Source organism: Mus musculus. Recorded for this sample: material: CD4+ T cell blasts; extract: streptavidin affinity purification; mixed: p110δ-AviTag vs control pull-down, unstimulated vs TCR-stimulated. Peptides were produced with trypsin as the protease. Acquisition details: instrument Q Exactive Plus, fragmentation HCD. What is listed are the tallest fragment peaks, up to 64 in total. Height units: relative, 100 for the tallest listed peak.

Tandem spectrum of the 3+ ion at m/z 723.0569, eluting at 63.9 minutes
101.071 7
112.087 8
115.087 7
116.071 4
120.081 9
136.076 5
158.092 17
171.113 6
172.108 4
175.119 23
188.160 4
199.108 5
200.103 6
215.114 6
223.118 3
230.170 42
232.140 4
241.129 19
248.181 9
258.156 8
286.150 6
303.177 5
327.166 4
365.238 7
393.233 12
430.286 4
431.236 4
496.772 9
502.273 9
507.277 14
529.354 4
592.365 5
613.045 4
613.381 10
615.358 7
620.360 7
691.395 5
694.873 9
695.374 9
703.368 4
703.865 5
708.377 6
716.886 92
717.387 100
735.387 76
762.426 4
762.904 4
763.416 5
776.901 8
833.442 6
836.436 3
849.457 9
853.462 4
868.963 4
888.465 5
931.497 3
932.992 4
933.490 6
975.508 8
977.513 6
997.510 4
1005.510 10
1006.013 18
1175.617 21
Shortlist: {"(tmt)-YNLDTRPTQSFLAQAGR": "90%"}
Calculated monoisotopic mass: 2166.1385 Da; Mass error: +4.8 ppm; Matched intensity: 81%; Bond coverage: 15 of 16; Protein: Integrin alpha-L (Itgal, P24063); Residues: 24-40; Observed mass: 2166.149 Da; Order not fixed by the main ion series: P7-T8
Peaks accounted for: y1 (175.119), y2 (232.140), y3 (303.177), y4 (431.236), y5 (502.273), y6 (615.358), y7 (762.426), y8 (849.457), y9 (977.513), y11 (1175.617), y13^2 (716.886), b1 (393.233), b2 (507.277), b3 (620.360), b4 (735.387), b5 (836.436), b6^2 (496.772), b10^2 (703.368), b11^2 (776.901), b12^2 (833.442), b13^2 (868.963), b14^2 (932.992), y1-NH3 (158.092), y2-NH3 (215.114), y3-NH3 (286.150), y13-NH3^2 (708.377), b6-NH3 (975.508), a1 (365.238), a3 (592.365), PT-CO internal (171.113), AQ-CO internal (172.108), PT internal (199.108), AQ internal (200.103), TR internal (258.156), PTQ internal (327.166), immonium Q (101.071), immonium R-NH3 (112.087), immonium F (120.081), immonium Y (136.076), whole tag (230.170), b10^2+i (703.865), y13^2+i (717.387), b14^2+i (933.490)